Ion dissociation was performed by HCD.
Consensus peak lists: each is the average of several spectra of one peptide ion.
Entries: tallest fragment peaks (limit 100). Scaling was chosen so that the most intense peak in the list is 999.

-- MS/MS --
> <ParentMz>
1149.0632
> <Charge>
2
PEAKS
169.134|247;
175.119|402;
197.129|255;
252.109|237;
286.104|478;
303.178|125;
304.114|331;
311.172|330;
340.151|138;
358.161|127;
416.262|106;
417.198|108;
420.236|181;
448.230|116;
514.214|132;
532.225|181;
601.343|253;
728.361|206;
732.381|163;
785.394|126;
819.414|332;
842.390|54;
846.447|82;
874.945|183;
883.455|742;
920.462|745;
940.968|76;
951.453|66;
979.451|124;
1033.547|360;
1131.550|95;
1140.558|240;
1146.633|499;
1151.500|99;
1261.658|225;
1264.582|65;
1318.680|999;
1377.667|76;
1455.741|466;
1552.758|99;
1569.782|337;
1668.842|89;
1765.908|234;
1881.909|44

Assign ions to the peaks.
  169.134 int. PV-CO
  175.119 y1
  197.129 int. PV
  252.109 int. NH
  286.104 b3-H2O
  303.178 y2
  304.114 b3
  311.172 int. PVN
  340.151 int. ELD-H2O
  358.161 int. ELD
  416.262 y3
  417.198 b4
  448.230 int. PVNH
  514.214 b5-H2O
  532.225 b5
  601.343 y5
  732.381 y6
  785.394 y14(2+)
  819.414 y7
  842.390 b8
  874.945 y16-NH3(2+)
  883.455 y16(2+)
  920.462 y8
  940.968 y17(2+)
  951.453 a9
  979.451 b9
  1033.547 y9
  1140.558 p-NH3(2+)
  1146.633 y10
  1151.500 b11
  1261.658 y11
  1264.582 b12
  1318.680 y12
  1377.667 b13
  1455.741 y13
  1552.758 y14-NH3
  1569.782 y14
  1668.842 y15
  1765.908 y16

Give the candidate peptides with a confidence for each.
SSELDPVNHGDLITSMGQLQR (confidence 99%)

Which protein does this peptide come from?
Chemotaxis protein CheA (cheA, P07363), residues 292 to 312.

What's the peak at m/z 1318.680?
m/z 1318.680 is assigned as y12, that is, the last 12 residues (GDLITSMGQLQR), charge 1+.

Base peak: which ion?
The ion at m/z 1318.680 is y12, corresponding to the last 12 residues (GDLITSMGQLQR), charge 1+.